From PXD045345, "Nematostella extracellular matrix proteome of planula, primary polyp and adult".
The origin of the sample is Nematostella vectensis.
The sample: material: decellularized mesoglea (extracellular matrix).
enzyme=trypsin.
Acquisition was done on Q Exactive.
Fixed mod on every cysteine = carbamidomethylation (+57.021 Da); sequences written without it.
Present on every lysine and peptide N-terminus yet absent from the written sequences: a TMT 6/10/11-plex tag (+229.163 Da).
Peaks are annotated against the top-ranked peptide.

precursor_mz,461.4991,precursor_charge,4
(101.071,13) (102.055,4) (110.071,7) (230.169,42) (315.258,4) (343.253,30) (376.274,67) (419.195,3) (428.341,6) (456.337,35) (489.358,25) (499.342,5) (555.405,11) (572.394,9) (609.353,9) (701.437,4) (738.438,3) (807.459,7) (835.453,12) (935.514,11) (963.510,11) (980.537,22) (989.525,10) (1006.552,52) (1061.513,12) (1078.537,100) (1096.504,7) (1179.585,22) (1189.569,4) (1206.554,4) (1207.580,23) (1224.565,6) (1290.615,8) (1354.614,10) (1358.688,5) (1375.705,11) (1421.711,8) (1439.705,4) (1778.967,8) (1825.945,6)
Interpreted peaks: no assignments
Leading candidate: none found
Neutral mass: 1841.967 Da